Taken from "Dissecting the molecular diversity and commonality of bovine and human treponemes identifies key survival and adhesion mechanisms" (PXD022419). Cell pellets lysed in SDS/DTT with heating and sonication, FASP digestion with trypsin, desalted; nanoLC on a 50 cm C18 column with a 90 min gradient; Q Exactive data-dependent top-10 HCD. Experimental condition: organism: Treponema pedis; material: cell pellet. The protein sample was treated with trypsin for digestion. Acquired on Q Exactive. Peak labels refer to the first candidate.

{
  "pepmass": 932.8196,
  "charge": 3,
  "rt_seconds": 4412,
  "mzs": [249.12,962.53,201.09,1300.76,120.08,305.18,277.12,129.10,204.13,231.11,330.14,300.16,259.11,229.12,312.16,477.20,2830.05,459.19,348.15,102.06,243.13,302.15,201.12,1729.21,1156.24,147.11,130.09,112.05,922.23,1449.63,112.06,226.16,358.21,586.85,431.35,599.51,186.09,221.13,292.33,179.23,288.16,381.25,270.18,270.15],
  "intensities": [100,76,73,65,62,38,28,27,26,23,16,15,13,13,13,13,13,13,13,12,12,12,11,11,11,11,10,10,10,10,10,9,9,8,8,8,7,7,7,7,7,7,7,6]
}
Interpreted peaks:
147.11: y1
204.13: y2
305.18: y3
962.53: y9
1300.76: y12
277.12: b2
348.15: b3
477.20: b4
129.10: y1-H2O
130.09: y1-NH3
288.16: y3-NH3
259.11: b2-H2O
330.14: b3-H2O
459.19: b4-H2O
102.06: a1
249.12: a2
201.09: int AE
201.12: int VT
226.16: int PK
229.12: int EV
243.13: int LE
300.16: int AEV
358.21: int PLF
120.08: imm(F)
Putative peptide: EFAEVLESVTFEDPKIPLFSNVTGK (strong)
PTMs: none
Monoisotopic mass: 2795.4269 Da
Precursor error: +3.6 ppm
Explained intensity: 78%